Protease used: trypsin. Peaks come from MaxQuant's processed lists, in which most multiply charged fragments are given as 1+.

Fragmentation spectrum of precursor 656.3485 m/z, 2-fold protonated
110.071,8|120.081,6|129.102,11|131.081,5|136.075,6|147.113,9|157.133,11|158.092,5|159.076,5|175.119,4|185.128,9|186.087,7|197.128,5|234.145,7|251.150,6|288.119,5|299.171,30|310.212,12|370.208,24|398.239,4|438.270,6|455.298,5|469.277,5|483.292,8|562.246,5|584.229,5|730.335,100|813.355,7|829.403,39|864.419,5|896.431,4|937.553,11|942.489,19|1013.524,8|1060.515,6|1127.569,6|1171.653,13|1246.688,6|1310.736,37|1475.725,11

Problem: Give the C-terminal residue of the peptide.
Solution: That is lysine (K).

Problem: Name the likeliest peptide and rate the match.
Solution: ALNALVPANEGDK (confidence 0.99)

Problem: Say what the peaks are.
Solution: y7 730.335, y8 829.403, b3 299.171, b4 370.208, y9 942.489, int. LVP 310.212, y1-H2O 129.102, a2 157.133, y1 147.113, b2 185.128, y10 1013.524, b5 483.292, int. NA 186.087, y11 1127.569, int. PANEGD 584.229, int. VP 197.128, int. NA-CO 158.092, y5 562.246, a5 455.298, int. NALV 398.239

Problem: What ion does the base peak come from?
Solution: Identity of m/z 730.335: y7 - the last 7 residues (PANEGDK), charge 1+.